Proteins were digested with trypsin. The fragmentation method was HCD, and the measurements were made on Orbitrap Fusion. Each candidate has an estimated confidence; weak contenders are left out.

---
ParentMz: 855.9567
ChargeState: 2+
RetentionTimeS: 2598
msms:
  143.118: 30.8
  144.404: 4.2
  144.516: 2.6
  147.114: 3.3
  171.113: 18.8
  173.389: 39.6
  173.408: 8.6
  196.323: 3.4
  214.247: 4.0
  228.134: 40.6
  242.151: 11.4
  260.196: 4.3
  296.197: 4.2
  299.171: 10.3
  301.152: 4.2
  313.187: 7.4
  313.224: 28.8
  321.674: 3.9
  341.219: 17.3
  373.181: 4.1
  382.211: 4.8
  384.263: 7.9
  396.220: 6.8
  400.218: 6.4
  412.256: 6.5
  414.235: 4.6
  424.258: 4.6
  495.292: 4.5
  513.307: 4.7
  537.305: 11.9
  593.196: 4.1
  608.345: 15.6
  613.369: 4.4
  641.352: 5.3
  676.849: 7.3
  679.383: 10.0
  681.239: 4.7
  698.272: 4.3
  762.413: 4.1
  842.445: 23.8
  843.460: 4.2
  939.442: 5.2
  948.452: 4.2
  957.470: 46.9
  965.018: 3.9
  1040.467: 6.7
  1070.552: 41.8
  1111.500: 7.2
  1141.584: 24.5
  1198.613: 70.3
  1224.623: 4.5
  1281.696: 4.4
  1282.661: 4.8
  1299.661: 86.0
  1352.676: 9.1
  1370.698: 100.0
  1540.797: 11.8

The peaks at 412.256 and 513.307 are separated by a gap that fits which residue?
The spacing comes out at 101.051. That corresponds to threonine (T), residue mass 101.048.

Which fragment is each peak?
143.12 (a2), 147.11 (y1), 171.11 (b2), 228.13 (b3), 242.15 (GIA internal), 260.20 (y2), 301.15 (ATGA internal), 313.22 (a4), 341.22 (b4), 384.26 (a5), 412.26 (b5), 495.29 (b6-H2O), 513.31 (b6), 537.31 (y4), 608.35 (y5), 613.37 (a8), 641.35 (b8), 676.85 (y13-H2O(2+)), 679.38 (y6), 842.45 (y7), 957.47 (y8), 1070.55 (y9), 1141.58 (y10), 1198.61 (y11), 1299.66 (y12), 1352.68 (y13-H2O), 1370.70 (y13), 1540.80 (y15)

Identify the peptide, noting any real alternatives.
AVGIATGAIDYAANYIK
Reliability: 99%
Alternatives: none close

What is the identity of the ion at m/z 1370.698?
m/z 1370.698 = y13; the last 13 residues (ATGAIDYAANYIK), charge 1+.

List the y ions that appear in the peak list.
y1, y2, y4, y5, y6, y7, y8, y9, y10, y11, y12, y13 and y15.